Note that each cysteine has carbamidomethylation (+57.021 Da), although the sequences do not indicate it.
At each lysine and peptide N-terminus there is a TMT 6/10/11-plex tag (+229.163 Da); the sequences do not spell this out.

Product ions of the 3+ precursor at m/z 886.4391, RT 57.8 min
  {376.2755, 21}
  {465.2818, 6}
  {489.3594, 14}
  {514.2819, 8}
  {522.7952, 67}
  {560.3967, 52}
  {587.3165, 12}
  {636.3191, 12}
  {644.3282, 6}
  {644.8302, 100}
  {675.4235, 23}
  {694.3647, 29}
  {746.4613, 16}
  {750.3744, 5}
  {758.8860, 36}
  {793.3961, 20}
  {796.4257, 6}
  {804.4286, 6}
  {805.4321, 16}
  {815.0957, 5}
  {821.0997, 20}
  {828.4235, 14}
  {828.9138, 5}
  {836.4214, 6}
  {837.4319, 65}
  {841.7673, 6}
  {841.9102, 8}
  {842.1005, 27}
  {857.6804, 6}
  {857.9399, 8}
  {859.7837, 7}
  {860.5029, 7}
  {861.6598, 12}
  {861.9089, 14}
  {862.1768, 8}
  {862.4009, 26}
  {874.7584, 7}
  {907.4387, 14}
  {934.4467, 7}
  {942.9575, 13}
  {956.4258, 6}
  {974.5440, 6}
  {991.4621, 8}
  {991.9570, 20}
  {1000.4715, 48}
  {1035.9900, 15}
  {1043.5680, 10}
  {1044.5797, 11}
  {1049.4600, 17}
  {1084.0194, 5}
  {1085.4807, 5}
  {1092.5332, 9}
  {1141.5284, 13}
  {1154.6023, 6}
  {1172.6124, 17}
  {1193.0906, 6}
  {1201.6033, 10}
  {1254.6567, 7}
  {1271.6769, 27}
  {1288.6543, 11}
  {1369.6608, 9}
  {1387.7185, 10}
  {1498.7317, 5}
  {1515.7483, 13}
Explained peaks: 376.2755 is y1 | 489.3594 is y2 | 560.3967 is y3 | 675.4235 is y4 | 746.4613 is y5 | 860.5029 is y6 | 974.5440 is y7 | 1369.6608 is y10 | 465.2818 is b4++ | 1044.5797 is b5 | 522.7952 is b5++ | 587.3165 is b6++ | 1288.6543 is b7 | 644.8302 is b7++ | 1387.7185 is b8 | 694.3647 is b8++ | 758.8860 is b9++ | 956.4258 is b12++ | 1049.4600 is b14++ | 1043.5680 is y8-H3PO4 | 1172.6124 is y9-H3PO4 | 1271.6769 is y10-H3PO4 | 1515.7483 is y12-H3PO4 | 514.2819 is b5-NH3++ | 636.3191 is b7-NH3++ | 750.3744 is b9-NH3++ | 793.3961 is b10-H3PO4++ | 907.4387 is b12-H3PO4++ | 942.9575 is b13-H3PO4++ | 1000.4715 is b14-H3PO4++ | 1035.9900 is b15-H3PO4++ | 1092.5332 is b16-H3PO4++
Best hit: KNNNDEDVES[+79.9663]NNADALK
Conf.: 0.99
Also possible: n/a
Molecular formula: C98[13C]12H181N27[15N]3O43P
Monoisotopic mass: 2656.2950 Da
Bond coverage: 13 of 16
Organism: Plasmodium falciparum
Measured neutral mass: 2656.295 Da
Peptide ends: one end was not made by the enzyme

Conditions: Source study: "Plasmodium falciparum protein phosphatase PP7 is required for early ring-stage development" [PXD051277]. Material from Plasmodium falciparum 3D7 was analysed. Conditions of this sample: strain: 3D7 DiCre PP7-HA:loxP; material: schizonts (saponin-lysed parasite pellet); medium: RPMI 1640 with Albumax II in human erythrocytes; extract: SMOAC phosphopeptide enrichment, basic reversed-phase fractionation; tmt channels: vehicle (DMSO) vs rapamycin-induced PP7 disruption, 5 each; fraction: fraction 4. Protein digestion was performed with trypsin. Note that the data were acquired on Orbitrap Eclipse with CID fragmentation.